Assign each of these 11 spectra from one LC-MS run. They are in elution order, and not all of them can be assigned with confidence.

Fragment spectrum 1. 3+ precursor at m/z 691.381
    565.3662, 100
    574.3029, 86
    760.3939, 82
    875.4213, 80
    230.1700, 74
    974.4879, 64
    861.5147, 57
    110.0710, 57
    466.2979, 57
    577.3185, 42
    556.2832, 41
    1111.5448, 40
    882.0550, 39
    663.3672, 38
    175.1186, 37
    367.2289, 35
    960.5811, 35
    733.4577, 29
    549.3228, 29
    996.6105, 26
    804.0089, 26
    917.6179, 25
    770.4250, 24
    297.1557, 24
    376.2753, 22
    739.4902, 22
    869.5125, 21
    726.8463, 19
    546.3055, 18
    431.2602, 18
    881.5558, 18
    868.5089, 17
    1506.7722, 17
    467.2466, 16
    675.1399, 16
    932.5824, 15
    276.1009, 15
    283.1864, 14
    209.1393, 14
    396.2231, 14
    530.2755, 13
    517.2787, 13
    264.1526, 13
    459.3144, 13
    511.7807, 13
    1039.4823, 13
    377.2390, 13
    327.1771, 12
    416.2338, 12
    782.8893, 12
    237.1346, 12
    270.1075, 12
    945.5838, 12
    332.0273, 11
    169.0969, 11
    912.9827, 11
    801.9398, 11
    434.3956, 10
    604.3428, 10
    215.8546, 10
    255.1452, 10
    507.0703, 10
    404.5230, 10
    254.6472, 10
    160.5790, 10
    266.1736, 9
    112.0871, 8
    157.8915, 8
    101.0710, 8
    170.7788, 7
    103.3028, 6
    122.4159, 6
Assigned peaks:
175.1186  y1+
760.3939  y8+
875.4213  y9+
974.4879  y10+
1111.5448  y11+
556.2832  y11++
1506.7722  y15+
367.2289  b1+
466.2979  b2+
565.3662  b3+
283.1864  b3++
733.4577  b5+
861.5147  b6+
431.2602  b6++
960.5811  b7+
549.3228  b8++
932.5824  a7+
169.0969  int PA
209.1393  int VH-CO
237.1346  int VH
297.1557  int PAQ
396.2231  int VPAQ
101.0710  imm Q
110.0710  imm H
112.0871  imm R-NH3
230.1700  intact tag
Peptide call: (tmt)-HVVPAQVHVN(deam)GGALASER picked at isotope +1
Certainty: 90%
Source protein: Tensin 1 (TNS1, A0ABI7Y9K7) | Species: Felis catus

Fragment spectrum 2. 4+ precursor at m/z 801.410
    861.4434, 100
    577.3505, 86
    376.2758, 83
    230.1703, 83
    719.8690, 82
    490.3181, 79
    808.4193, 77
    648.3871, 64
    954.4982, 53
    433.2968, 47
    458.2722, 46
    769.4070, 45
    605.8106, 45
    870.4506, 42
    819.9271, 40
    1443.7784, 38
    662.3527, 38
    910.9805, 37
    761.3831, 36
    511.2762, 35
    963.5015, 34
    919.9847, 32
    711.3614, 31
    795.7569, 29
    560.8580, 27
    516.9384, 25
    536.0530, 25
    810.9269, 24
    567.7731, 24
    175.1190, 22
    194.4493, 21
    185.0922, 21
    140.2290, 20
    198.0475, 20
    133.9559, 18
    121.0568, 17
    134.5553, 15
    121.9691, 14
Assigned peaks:
376.2758  y1+
433.2968  y2+
490.3181  y3+
577.3505  y4+
648.3871  y5+
808.4193  y6+
605.8106  b9++
662.3527  b10++
719.8690  b11++
819.9271  b13++
870.4506  b14++
919.9847  b15++
963.5015  b16++
761.3831  b20+++
711.3614  b11-NH3++
810.9269  b13-H2O++
861.4434  b14-H2O++
910.9805  b15-H2O++
954.4982  b16-H2O++
185.0922  int SP
230.1703  intact tag
Peptide call: (tmt)-TNHIGHTGYLN(deam)TVTVSPDGSLC(cam)ASGGK(tmt)
Certainty: 98%
Source protein: Small ribosomal subunit protein RACK1 (RACK1, A0ABI7Z9T3) | Species: Felis catus

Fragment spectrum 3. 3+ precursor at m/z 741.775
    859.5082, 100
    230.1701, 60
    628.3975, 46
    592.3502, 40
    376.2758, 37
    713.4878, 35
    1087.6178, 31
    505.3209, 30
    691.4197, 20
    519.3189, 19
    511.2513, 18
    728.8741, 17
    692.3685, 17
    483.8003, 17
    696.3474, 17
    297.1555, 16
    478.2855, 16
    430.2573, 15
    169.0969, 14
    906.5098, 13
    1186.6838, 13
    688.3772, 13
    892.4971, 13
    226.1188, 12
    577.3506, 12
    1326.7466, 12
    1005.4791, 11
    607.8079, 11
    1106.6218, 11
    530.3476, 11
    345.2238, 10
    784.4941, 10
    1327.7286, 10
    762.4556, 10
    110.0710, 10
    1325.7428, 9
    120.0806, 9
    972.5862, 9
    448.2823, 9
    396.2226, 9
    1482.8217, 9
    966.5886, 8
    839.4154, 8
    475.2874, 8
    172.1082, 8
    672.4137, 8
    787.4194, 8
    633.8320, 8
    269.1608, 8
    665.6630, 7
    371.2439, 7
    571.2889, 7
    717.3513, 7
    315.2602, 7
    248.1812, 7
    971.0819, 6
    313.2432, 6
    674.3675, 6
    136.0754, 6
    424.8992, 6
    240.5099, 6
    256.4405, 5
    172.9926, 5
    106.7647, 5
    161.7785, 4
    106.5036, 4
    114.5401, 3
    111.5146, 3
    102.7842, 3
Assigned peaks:
376.2758  y1+
505.3209  y2+
592.3502  y3+
691.4197  y4+
762.4556  y5+
859.5082  y6+
430.2573  y6++
972.5862  y7+
1087.6178  y8+
1186.6838  y9+
628.3975  b4+
371.2439  b5++
448.2823  b7++
966.5886  b8+
483.8003  b8++
519.3189  b9++
478.2855  y7-NH3++
475.2874  b8-NH3++
169.0969  int PA
226.1188  int PGA
297.1555  int PGAA
396.2226  int PGAAV
511.2513  int PGAAVD
230.1701  intact tag
Peptide call: K(tmt)GVNLPGAAVDLPAVSEK(tmt)
Certainty: 65%
Other candidates: (tmt)-KGVNLPGAAVDLPAVSEK(tmt) (35%)
Source protein: Pyruvate kinase PKM (PKM, P11979) | Species: Felis catus

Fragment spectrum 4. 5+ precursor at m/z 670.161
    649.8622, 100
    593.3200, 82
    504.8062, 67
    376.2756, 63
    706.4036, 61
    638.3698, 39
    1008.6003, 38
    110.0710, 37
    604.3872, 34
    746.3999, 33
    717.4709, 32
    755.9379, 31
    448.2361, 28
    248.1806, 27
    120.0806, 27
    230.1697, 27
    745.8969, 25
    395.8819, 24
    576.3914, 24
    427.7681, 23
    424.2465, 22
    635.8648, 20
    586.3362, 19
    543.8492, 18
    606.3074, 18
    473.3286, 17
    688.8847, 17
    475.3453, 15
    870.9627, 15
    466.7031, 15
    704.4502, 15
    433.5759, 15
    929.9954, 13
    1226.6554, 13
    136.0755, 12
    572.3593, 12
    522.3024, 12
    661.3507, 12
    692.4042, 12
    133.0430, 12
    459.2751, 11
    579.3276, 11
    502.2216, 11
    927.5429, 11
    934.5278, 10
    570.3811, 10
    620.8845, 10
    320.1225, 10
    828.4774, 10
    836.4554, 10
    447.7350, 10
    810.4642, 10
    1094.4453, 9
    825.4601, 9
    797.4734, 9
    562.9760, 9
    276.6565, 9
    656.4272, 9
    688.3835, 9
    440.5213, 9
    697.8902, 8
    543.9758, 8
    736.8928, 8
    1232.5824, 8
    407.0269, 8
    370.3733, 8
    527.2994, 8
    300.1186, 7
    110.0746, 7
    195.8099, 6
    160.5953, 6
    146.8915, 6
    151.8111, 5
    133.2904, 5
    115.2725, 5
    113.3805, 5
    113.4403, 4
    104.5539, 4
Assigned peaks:
376.2756  y1+
475.3453  y2+
604.3872  y3+
717.4709  y4+
427.7681  y5++
1008.6003  y7+
504.8062  y7++
586.3362  y8++
688.3835  y10++
745.8969  y11++
459.2751  b2+
797.4734  b5+
934.5278  b6+
593.3200  b8++
395.8819  b8+++
649.8622  b9++
433.5759  b9+++
706.4036  b10++
755.9379  b11++
736.8928  y11-H2O++
697.8902  b10-NH3++
870.9627  b13-NH3++
320.1225  int N(deam)GF
110.0710  imm H
120.0806  imm F
133.0430  imm C(cam)
136.0755  imm Y
230.1697  intact tag
746.3999  y11++ iso1
Peptide call: (tmt)-TQPLQHHNLLVC(cam)SVN(deam)GFYPGHIEVK(tmt)
Certainty: 90%

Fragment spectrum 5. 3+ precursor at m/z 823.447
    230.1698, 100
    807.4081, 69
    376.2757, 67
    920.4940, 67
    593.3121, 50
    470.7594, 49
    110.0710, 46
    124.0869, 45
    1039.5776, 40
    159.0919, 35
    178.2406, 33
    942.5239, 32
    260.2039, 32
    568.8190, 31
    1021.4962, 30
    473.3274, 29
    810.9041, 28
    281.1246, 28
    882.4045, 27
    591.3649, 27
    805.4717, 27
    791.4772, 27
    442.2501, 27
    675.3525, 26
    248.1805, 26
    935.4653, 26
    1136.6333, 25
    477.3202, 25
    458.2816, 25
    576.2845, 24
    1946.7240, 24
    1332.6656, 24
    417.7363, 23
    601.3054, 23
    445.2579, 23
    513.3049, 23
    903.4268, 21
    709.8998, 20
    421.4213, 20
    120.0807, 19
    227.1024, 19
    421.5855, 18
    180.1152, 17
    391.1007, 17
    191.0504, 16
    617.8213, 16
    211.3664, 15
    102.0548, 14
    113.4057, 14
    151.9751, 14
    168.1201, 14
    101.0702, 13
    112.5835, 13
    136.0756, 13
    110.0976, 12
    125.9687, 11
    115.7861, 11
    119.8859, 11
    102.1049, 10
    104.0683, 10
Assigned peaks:
593.3121  y5+
805.4717  y7+
942.5239  y8+
1039.5776  y9+
1136.6333  y10+
568.8190  y10++
458.2816  b2+
807.4081  b5+
920.4940  b6+
576.2845  y5-NH3+
675.3525  y6-NH3+
445.2579  int LPPH
102.0548  imm E
110.0710  imm H
136.0756  imm Y
230.1698  intact tag
Peptide call: (tmt)-LDGYELPNSLPPHLVPPSHR picked at isotope +1
Certainty: 90%
Source protein: EH domain containing 4 (EHD4, A0ABI7XMM9) | Species: Felis catus

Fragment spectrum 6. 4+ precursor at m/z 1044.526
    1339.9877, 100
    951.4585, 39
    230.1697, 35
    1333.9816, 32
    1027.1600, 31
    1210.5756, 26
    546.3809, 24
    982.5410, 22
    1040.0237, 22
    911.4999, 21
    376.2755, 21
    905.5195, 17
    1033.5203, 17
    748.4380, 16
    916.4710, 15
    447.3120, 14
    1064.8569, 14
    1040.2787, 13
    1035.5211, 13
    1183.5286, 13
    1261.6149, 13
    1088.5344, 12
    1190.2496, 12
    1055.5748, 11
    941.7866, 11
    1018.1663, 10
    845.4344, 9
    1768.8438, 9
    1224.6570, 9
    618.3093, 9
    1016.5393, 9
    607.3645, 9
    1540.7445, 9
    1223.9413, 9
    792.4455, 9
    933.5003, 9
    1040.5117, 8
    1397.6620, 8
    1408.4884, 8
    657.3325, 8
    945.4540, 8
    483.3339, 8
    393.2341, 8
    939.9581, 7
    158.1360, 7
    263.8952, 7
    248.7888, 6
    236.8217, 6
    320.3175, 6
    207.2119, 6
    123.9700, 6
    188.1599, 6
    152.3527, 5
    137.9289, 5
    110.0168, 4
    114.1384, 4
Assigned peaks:
376.2755  y1+
447.3120  y2+
546.3809  y3+
748.4380  y5+
911.4999  y6+
982.5410  y7+
1224.6570  y9+
905.5195  y12++
1190.2496  y27+++
1223.9413  y28+++
1261.6149  y29+++
393.2341  b1+
607.3645  b3+
792.4455  b5+
657.3325  b9++
1183.5286  b18++
951.4585  b20+++
1540.7445  b22++
1210.5756  b27+++
945.4540  b14-NH3++
1040.0237  parent-H2O++++
1040.2787  parent-NH3++++
230.1697  intact tag
Peptide call: (tmt)-YLTNAYSRDEFTN(deam)TC(cam)PSDK(tmt)EVEIAYSDVAK(tmt)
Certainty: 70%

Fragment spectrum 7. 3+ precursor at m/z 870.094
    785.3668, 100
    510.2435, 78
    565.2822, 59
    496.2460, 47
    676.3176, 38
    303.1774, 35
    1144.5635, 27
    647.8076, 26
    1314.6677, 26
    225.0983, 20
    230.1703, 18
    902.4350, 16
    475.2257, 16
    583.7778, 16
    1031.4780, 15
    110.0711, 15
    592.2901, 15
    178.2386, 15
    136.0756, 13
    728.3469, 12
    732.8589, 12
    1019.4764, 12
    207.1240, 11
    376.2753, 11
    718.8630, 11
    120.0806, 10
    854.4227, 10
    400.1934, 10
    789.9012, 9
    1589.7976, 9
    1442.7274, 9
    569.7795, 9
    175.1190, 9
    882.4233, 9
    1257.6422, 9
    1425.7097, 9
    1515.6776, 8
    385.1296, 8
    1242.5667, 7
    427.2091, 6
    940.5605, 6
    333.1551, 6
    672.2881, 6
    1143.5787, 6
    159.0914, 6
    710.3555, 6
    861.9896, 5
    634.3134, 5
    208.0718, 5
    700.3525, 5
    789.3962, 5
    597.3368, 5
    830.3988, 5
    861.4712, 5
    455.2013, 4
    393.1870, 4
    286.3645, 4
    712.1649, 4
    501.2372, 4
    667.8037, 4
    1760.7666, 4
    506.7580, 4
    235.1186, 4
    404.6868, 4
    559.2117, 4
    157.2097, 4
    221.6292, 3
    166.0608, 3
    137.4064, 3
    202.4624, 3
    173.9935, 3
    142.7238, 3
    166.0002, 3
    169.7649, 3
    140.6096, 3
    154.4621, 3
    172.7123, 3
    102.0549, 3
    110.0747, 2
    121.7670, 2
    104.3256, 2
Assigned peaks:
175.1190  y1+
303.1774  y3+
475.2257  y5+
902.4350  y9+
1031.4780  y10+
1144.5635  y11+
1257.6422  y12+
1314.6677  y13+
1442.7274  y14+
1589.7976  y15+
565.2822  b3+
728.3469  b4+
785.3668  b5+
882.4233  b6+
1019.4764  b7+
510.2435  b7++
583.7778  b8++
647.8076  b9++
676.3176  b10++
732.8589  b11++
789.3962  b12++
400.1934  y4-H2O+
1425.7097  y14-NH3+
501.2372  b7-H2O++
667.8037  b10-NH3++
700.3525  a4+
854.4227  a6+
207.1240  int PH-CO
235.1186  int PH
333.1551  int FQG
455.2013  int YGPH
102.0549  imm E
110.0711  imm H
120.0806  imm F
136.0756  imm Y
230.1703  intact tag
Peptide call: (tmt)-GYDYGPHFQGILEANLEGN(deam)AGR
Certainty: 98%
Source protein: Fatty acid synthase (FASN, A0ABI7YDG3) | Species: Felis catus

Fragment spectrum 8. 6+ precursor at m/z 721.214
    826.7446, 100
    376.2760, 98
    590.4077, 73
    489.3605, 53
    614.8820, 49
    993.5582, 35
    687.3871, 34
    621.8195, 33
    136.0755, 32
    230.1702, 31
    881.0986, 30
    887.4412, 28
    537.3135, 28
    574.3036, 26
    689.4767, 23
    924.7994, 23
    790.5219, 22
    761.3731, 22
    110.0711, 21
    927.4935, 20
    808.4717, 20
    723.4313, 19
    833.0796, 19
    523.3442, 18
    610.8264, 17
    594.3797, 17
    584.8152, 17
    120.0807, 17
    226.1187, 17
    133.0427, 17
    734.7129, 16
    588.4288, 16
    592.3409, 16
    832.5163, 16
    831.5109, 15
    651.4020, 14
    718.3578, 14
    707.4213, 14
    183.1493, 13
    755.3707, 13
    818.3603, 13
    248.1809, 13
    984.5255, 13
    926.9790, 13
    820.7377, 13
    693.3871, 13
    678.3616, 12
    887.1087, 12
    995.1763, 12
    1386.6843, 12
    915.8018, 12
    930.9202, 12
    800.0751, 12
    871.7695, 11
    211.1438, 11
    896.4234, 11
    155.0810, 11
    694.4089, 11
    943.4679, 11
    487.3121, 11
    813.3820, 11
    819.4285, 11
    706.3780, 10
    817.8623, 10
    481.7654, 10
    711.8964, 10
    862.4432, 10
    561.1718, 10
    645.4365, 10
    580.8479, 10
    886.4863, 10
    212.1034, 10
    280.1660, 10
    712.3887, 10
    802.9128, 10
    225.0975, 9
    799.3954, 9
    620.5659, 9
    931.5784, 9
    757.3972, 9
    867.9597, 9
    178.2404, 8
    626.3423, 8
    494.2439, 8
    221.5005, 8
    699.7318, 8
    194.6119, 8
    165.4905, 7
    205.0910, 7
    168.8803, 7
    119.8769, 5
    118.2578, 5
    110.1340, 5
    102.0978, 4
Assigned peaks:
376.2760  y1+
489.3605  y2+
590.4077  y3+
689.4767  y4+
790.5219  y5+
574.3036  b4+
687.3871  b5+
984.5255  b8+
610.8264  b10++
943.4679  b16++
761.3731  b20+++
887.1087  b23+++
1386.6843  b24++
924.7994  b24+++
580.8479  y9-H2O++
226.1187  int PGA
110.0711  imm H
133.0427  imm C(cam)
136.0755  imm Y
230.1702  intact tag
887.4412  b23+++ iso1
Peptide call: (tmt)-SEAGLPAEVHIQDHGDGTHTITYIPLC(cam)PGAYTVTIK(tmt) picked at isotope +2
Certainty: 90%
Source protein: Calponin-homology (CH) domain-containing protein (FLNA, A0ABI7VSR4) | Species: Felis catus

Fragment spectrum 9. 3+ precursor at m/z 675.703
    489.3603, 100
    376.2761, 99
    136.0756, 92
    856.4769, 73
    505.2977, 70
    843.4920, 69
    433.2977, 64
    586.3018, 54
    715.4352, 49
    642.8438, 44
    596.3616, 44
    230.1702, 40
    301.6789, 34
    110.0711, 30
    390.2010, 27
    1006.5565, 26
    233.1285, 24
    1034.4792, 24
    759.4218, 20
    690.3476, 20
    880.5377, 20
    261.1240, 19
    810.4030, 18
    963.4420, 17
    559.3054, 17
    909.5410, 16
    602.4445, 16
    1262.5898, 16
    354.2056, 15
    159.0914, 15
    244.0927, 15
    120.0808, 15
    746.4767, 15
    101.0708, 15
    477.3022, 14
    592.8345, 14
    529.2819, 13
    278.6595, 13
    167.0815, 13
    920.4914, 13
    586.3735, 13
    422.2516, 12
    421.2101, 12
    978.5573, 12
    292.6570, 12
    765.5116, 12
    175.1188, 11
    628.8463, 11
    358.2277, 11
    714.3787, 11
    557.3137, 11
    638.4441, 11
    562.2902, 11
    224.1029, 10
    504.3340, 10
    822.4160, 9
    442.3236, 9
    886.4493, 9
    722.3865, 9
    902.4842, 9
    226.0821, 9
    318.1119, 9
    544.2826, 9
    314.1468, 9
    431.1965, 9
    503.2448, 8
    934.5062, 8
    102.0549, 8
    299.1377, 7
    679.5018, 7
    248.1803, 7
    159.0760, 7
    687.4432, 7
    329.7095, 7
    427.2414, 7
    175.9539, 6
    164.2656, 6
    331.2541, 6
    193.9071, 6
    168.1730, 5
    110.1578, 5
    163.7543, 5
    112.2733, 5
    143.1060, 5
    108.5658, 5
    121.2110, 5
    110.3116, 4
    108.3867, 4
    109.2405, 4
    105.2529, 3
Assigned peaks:
376.2761  y1+
433.2977  y2+
596.3616  y3+
759.4218  y4+
856.4769  y5+
358.2277  b2+
505.2977  b3+
715.4352  b5+
843.4920  b6+
1006.5565  b7+
477.3022  a3+
687.4432  a5+
978.5573  a7+
101.0708  imm Q
120.0808  imm F
136.0756  imm Y
230.1702  intact tag
Peptide call: (tmt)-AGFPLQYYPYYGK(tmt)
Certainty: 99%
Source protein: Sodium/potassium-transporting ATPase subunit beta (ATP1B1, A0ABI7W9M3) | Species: Felis catus

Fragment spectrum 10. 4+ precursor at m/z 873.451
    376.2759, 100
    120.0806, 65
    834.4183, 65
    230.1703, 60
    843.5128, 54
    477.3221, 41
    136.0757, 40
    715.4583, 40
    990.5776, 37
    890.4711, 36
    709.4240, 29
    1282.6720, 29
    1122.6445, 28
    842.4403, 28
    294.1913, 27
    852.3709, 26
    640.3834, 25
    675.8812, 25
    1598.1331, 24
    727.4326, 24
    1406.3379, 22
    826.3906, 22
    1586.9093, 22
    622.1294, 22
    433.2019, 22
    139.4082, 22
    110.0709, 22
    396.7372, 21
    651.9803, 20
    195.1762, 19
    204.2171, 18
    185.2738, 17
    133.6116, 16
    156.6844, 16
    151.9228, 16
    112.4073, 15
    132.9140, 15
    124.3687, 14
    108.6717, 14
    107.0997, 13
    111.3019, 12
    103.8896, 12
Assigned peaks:
376.2759  y1+
477.3221  y2+
640.3834  y3+
727.4326  y4+
842.4403  y5+
1282.6720  y9+
715.4583  b5+
843.5128  b6+
990.5776  b7+
120.0806  imm F
136.0757  imm Y
230.1703  intact tag
Peptide call: (tmt)-SALTIQFIQSYFVSDYDPTIEDSYTK(tmt) picked at isotope +1
Certainty: 90%
Source protein: RAS related (RRAS, A0ABI7ZNF5) | Species: Felis catus

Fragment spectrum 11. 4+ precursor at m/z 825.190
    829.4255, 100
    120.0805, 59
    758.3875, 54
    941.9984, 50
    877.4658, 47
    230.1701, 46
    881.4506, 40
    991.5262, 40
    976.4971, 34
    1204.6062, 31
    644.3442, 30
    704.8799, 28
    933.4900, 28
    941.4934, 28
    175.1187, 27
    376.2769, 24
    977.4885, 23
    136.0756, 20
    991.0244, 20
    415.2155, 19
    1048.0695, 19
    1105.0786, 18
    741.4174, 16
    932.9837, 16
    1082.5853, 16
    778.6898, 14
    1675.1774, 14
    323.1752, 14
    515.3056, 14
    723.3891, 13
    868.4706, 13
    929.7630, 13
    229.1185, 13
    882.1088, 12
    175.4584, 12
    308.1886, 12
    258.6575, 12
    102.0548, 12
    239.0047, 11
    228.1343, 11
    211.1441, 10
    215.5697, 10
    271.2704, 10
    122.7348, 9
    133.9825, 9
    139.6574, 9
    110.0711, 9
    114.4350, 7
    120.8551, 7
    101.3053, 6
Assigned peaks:
175.1187  y1+
881.4506  y7+
877.4658  y12++
941.4934  y13++
991.0244  y14++
1105.0786  y16++
515.3056  b3+
644.3442  b4+
758.3875  b5+
829.4255  b6+
976.4971  b7+
1204.6062  b9+
932.9837  y13-NH3++
211.1441  int PL
228.1343  int VQ
229.1185  int DL
102.0548  imm E
120.0805  imm F
136.0756  imm Y
230.1701  intact tag
933.4900  y13-NH3++ iso1
941.9984  y13++ iso1
991.5262  y14++ iso1
Peptide call: (tmt)-GDLENAFLN(deam)LVQC(cam)IQNK(tmt)PLYFADR
Certainty: 95%
Source protein: Annexin (ANXA2, A0ABI8A2I2) | Species: Felis catus

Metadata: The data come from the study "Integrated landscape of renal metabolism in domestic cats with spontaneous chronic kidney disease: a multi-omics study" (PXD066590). The sample material stems from Felis catus. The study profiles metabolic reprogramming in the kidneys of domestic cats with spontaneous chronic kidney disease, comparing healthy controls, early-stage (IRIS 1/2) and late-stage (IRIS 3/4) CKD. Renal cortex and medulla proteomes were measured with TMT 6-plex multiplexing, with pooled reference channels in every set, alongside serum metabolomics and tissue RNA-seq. Tissue bead-beaten in RIPA, spiked with beta-lactoglobulin, reduced, alkylated, acetone precipitated, trypsin/Lys-C digested, TMT 6-plex labelled, pooled, RP and SCX cleaned; nanoLC-MS/MS on Orbitrap Fusion Lumos, three injections per TMT set. Sample conditions: material: kidney medulla. Digest: trypsin. Which instrument? Orbitrap Fusion Lumos.